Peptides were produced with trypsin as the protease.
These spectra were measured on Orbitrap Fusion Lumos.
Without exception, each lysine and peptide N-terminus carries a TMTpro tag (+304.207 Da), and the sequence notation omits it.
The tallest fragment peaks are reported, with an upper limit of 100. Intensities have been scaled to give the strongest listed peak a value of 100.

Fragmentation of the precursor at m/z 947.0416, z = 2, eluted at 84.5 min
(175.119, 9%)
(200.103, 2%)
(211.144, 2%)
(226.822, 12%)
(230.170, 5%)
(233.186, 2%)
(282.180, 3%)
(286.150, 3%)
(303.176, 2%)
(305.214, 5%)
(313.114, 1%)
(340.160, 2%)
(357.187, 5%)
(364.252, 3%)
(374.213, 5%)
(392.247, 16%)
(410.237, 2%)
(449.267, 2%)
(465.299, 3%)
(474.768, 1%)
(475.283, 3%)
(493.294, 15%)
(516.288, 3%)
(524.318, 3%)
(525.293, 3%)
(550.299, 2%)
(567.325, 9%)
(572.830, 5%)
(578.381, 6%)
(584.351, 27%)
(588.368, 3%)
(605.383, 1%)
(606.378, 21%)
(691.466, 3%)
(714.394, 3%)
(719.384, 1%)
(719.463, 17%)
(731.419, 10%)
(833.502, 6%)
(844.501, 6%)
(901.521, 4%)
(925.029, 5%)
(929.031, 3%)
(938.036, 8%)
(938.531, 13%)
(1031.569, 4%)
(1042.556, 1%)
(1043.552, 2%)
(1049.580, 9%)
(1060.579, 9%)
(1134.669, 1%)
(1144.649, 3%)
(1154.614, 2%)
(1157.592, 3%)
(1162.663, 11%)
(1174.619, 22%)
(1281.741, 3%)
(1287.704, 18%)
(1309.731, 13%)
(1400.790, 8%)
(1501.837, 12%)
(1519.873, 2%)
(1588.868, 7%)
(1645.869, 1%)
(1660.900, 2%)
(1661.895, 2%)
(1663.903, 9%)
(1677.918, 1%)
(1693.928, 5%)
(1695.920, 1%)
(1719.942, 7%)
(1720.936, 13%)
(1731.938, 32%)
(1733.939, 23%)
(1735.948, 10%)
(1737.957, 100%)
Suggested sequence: STLINDTLFPIAQR
Posterior probability: 0.99
Elemental formula: C79[13C]7H142N20[15N]2O25
Calculated monoisotopic mass: 1892.0692 Da
Backbone bonds with an ion: 11 of 13
Neutral mass: 1892.069 Da
Order not fixed by the main ion series: D6-T7, P10-I11
Peaks accounted for: y1+ 175.119, internal AQ 200.103, internal PI 211.144, internal PIA 282.180, y2-NH3+ 286.150, y2+ 303.176, whole tag 305.214, y3-NH3+ 357.187, a1+ 364.252, y3+ 374.213, b1+ 392.247, internal PIAQ 410.237, a2+ 465.299, b2-H2O+ 475.283, b2+ 493.294, y5-NH3+ 567.325, a3+ 578.381, y5+ 584.351, b3-H2O+ 588.368, b3+ 606.378, a4+ 691.466, y6-NH3+ 714.394, b4+ 719.463, y6+ 731.419, b5+ 833.502, y7+ 844.501, parent-H2O++ 938.036, parent-NH3++ 938.531, b7-H2O+ 1031.569, y9-NH3+ 1043.552, b7+ 1049.580, y9+ 1060.579, a8+ 1134.669, b8-H2O+ 1144.649, y10-NH3+ 1157.592, b8+ 1162.663, y10+ 1174.619, a9+ 1281.741, y11+ 1287.704, b9+ 1309.731, y12+ 1400.790, y13+ 1501.837, b11+ 1519.873